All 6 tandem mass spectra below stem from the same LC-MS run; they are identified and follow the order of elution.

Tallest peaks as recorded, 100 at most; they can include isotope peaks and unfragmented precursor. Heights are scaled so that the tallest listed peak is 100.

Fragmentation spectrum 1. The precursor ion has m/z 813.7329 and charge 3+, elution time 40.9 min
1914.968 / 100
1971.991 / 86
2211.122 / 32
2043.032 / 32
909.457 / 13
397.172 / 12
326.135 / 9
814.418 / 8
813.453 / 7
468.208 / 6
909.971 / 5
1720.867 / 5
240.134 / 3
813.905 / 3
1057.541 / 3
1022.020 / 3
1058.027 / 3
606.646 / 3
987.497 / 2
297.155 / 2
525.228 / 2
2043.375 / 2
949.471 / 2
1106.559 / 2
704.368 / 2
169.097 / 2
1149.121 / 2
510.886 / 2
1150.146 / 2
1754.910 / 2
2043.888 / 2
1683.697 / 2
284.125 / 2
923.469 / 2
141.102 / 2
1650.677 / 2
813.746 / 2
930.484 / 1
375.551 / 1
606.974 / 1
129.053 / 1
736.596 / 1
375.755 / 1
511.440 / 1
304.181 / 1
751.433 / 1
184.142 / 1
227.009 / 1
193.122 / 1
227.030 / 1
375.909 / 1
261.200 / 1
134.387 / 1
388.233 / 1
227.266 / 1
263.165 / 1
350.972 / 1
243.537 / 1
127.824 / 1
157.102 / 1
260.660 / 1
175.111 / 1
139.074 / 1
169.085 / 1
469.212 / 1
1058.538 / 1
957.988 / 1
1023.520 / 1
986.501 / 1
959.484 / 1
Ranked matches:
1. (ac)-ADPAAGPPPSEGEESTVRFARKGA, probability 0.90
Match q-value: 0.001
Protein: Protein kinase C beta type (PRKCB, P05771)
Assigned peaks:
- int(PA-CO), 141.10
- int(PA), 169.10
- int(PAA), 240.13
- int(DPA), 284.13
- int(PAAG), 297.16
- b3, 326.14
- b4, 397.17
- b5, 468.21
- b5 iso1, 469.21
- b6, 525.23
- y13^2+, 704.37
- y17^2+, 909.46
- y18-NH3^2+, 949.47
- y18^2+, 957.99
- y19^2+, 986.50
- y20^2+, 1022.02
- y21^2+, 1057.54
- y16, 1720.87
- y18, 1914.97
- y19, 1971.99
- y20, 2043.03
- y22, 2211.12

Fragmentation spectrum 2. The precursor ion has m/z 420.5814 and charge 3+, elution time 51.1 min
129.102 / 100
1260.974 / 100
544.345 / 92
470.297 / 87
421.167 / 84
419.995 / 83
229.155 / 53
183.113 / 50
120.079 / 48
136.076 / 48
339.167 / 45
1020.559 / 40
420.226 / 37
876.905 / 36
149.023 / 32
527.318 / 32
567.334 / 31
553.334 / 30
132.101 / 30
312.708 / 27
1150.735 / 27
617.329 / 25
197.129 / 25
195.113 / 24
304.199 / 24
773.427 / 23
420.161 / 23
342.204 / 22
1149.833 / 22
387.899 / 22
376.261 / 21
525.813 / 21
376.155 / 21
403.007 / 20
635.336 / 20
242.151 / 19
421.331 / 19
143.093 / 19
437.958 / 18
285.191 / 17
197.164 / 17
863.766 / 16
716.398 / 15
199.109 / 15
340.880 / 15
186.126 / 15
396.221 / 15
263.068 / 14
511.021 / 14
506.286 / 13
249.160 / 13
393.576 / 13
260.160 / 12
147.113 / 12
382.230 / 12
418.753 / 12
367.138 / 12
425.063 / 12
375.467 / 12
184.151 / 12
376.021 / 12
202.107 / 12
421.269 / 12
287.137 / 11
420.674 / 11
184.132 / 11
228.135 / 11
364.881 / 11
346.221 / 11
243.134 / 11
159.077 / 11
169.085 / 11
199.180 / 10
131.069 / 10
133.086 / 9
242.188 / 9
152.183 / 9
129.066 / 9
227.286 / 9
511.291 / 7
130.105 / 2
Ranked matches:
1. KLLDM(ox)VGKVQI, probability 0.99
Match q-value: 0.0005
Protein: GTP-binding protein Rheb (RHEB, Q15382)
Assigned peaks:
- y1, 132.10
- y2-H2O, 242.15
- b2, 242.19
- y2-NH3, 243.13
- y2, 260.16
- int(VGK), 285.19
- y3-NH3, 342.20
- int(LDM(ox)), 376.16
- b4, 470.30
- y5-NH3, 527.32
- y5, 544.35
- b5-CH4SO, 553.33
- b5, 617.33
- b6, 716.40
- b7, 773.43

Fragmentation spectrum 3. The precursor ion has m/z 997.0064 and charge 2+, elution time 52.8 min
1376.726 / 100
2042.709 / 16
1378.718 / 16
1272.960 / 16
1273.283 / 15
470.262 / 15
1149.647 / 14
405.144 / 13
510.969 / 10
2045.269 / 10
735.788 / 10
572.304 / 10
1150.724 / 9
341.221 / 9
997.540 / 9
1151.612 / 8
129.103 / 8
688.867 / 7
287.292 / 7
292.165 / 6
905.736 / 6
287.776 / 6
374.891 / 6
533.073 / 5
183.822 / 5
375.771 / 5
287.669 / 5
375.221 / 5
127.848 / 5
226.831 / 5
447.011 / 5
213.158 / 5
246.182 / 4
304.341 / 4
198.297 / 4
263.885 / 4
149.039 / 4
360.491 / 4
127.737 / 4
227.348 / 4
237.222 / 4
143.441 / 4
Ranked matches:
1. IVQEM(ox)PPQSPANIYYKV, probability 0.90
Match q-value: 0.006
Assigned peaks:
- b2, 213.16
- y2, 246.18
- b3, 341.22
- int(QEM(ox)), 405.14
- b4, 470.26
- y4, 572.30
- y12^2+, 688.87
- y12, 1376.73

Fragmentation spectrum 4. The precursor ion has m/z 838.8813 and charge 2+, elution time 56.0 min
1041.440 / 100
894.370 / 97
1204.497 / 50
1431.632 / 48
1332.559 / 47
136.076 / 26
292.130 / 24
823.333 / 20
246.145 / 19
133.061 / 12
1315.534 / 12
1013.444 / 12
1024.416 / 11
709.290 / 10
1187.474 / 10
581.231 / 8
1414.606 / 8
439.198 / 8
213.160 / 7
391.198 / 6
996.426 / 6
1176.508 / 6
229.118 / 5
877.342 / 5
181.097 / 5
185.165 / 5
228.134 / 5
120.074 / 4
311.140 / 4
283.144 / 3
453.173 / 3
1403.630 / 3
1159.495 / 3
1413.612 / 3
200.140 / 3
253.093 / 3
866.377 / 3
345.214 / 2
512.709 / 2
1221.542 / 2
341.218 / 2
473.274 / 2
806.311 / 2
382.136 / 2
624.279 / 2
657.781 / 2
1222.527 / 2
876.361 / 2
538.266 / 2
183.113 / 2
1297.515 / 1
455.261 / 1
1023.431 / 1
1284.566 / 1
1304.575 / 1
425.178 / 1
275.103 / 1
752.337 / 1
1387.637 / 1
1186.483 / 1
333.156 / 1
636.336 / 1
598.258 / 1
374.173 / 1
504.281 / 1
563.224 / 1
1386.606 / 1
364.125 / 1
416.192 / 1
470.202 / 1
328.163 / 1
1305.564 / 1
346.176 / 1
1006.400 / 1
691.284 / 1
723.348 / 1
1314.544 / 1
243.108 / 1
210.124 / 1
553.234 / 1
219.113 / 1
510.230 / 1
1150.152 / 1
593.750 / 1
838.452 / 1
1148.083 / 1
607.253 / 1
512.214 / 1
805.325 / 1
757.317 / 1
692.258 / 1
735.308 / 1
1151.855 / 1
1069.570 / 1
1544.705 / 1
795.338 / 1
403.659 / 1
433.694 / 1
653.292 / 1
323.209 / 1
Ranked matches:
1. HDEAQQNAFYQVLN, probability 0.99
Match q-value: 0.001
Protein: Immunoglobulin G-binding protein A (spa, P38507)
Assigned peaks:
- y1, 133.06
- immonium Y, 136.08
- int(VL-CO), 185.17
- int(VL), 213.16
- int(AF), 219.11
- y2-H2O, 228.13
- y2-NH3, 229.12
- int(QN), 243.11
- y2, 246.15
- b2, 253.09
- int(FY-CO), 283.14
- int(YQ), 292.13
- int(FY), 311.14
- int(AQQ), 328.16
- int(NAF), 333.16
- int(QVL), 341.22
- y3, 345.21
- b3-H2O, 364.13
- b3, 382.14
- int(YQV), 391.20
- b7-NH3^2+, 403.66
- a4, 425.18
- int(FYQ), 439.20
- b4, 453.17
- y4-H2O, 455.26
- y4, 473.27
- int(YQVL), 504.28
- b9-H2O^2+, 512.21
- b9-NH3^2+, 512.71
- int(FYQV), 538.27
- a5, 553.23
- b5-H2O, 563.22
- b5, 581.23
- b10-H2O^2+, 593.75
- y5, 636.34
- b11-H2O^2+, 657.78
- b6-H2O, 691.28
- b6-NH3, 692.26
- b6, 709.29
- a7, 795.34
- b7-H2O, 805.33
- b7-NH3, 806.31
- b7, 823.33
- a8, 866.38
- b8-H2O, 876.36
- b8-NH3, 877.34
- b8, 894.37
- a9, 1013.44
- b9-H2O, 1023.43
- b9-NH3, 1024.42
- b9, 1041.44
- a10, 1176.51
- b10-H2O, 1186.48
- b10-NH3, 1187.47
- b10, 1204.50
- b11-H2O, 1314.54
- b11-NH3, 1315.53
- b11, 1332.56
- a12, 1403.63
- b12-H2O, 1413.61
- b12-NH3, 1414.61
- b12, 1431.63
- b13, 1544.71

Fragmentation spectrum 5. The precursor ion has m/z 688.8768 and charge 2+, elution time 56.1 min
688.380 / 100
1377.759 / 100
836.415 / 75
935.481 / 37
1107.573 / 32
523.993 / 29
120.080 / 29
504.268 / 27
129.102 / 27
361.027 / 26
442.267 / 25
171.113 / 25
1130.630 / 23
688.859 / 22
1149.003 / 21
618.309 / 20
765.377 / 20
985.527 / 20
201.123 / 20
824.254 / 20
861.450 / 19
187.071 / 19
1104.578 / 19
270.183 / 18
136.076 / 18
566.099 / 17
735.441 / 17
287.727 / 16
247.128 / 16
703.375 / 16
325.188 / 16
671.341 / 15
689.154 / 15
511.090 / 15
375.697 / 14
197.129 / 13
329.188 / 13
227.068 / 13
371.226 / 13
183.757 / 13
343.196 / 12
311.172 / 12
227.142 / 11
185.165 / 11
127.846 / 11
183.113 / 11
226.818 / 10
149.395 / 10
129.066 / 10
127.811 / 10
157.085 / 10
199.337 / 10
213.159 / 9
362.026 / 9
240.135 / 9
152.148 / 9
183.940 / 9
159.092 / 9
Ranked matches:
1. IGVTAVAFNKELD, probability 0.99
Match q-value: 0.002
Protein: ATP synthase peripheral stalk subunit F6, mitochondrial (ATP5PF, P18859)
Assigned peaks:
- immonium F, 120.08
- b2, 171.11
- y2, 247.13
- b3, 270.18
- int(TAVA), 343.20
- b4, 371.23
- b5, 442.27
- y4, 504.27
- y5, 618.31
- y6, 765.38
- y7, 836.42
- y8, 935.48
- y10, 1107.57
- b11, 1130.63

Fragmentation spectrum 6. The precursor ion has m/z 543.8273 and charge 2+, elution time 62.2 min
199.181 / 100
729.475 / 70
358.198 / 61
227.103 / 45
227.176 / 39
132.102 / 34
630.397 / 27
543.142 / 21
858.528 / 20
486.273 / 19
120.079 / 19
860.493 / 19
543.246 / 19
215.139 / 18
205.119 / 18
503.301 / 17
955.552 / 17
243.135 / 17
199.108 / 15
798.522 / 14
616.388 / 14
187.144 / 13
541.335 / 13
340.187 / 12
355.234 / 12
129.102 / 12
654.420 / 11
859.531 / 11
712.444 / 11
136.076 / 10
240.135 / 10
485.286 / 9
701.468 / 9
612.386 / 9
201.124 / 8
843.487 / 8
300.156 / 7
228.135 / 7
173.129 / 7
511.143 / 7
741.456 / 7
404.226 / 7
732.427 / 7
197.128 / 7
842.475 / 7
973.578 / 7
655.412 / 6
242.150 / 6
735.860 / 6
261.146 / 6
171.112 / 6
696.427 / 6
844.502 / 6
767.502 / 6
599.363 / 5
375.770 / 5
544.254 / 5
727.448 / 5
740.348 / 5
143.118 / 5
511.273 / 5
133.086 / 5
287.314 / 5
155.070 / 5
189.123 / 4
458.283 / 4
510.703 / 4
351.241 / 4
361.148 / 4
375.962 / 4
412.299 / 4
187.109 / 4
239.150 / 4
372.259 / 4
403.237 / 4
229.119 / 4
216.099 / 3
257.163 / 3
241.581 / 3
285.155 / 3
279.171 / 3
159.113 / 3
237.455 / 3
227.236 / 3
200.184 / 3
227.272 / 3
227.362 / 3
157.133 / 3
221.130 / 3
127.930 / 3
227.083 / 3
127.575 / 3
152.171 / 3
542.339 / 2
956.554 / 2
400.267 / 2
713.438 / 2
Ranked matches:
1. LLQKFVPEI, probability 0.99
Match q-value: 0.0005
Protein: Glutamine and serine-rich protein 1 (QSER1, Q2KHR3)
Assigned peaks:
- immonium F, 120.08
- y1, 132.10
- int(VP), 197.13
- int(PE-CO), 199.11
- a2, 199.18
- a2 iso1, 200.18
- int(PE), 227.10
- b2, 227.18
- int(LQ), 242.15
- y2-H2O, 243.14
- int(QK), 257.16
- y2, 261.15
- y3-H2O, 340.19
- b3, 355.23
- y3, 358.20
- int(QKFV), 503.30
- b5-H2O, 612.39
- b5, 630.40
- a6, 701.47
- b6-NH3, 712.44
- b6, 729.48
- y6, 732.43
- y7-H2O, 842.48
- y7, 860.49
- b8, 955.55
- b8 iso1, 956.55
- y8, 973.58

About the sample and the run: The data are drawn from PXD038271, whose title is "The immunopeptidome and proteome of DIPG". Organism of origin: Homo sapiens. Experimental condition: strain: SU-DIPG35; material: cultured cells; health: diffuse intrinsic pontine glioma; medium: tumor stem medium; extract: HLA-A2 peptide pull-down (BB7.2); method: Q Exactive Plus, nanoLC-MS/MS DDA. These peptides were analyzed without prior protease digestion.